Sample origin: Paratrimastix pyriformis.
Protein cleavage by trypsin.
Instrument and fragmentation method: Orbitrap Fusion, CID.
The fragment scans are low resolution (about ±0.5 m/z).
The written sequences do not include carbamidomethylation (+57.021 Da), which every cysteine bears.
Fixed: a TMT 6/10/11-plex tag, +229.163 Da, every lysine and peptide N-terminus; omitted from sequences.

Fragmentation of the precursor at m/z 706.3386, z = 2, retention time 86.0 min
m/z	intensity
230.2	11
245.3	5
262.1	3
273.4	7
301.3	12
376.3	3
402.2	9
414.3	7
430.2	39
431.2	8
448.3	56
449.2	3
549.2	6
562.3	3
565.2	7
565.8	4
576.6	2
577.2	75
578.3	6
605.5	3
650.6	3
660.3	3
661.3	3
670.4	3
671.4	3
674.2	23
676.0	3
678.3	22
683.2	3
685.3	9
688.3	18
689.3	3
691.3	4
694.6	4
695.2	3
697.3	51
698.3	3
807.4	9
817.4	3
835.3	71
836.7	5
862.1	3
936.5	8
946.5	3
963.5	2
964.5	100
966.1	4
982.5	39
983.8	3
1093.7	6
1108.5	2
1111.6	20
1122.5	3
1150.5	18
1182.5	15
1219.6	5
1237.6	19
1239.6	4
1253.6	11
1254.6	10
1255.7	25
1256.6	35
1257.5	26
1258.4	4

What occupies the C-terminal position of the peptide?
Arginine [R].

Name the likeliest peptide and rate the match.
AEFEEEWSR
Probability: 0.99

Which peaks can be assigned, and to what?
y2 = 262.1, y3 = 448.3, y6 = 835.3, y7 = 982.5, y8 = 1111.6, b1 = 301.3, b2 = 430.2, b6 = 964.5, b7 = 1150.5, b8 = 1237.6, y2-NH3 = 245.3, b6-H2O = 946.5, b8-H2O = 1219.6, a1 = 273.4, a2 = 402.2, a3 = 549.2, a5 = 807.4, a6 = 936.5, y4 or b3 = 577.2, b4-H2O or y5-H2O = 688.3, precursor-H2O++ = 697.3, b2 13C = 431.2, y3 13C = 449.2

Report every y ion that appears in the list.
y2, y3, y6, y7 and y8.

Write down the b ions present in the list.
b1, b2, b6, b7 and b8.

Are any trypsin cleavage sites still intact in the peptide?
There are none.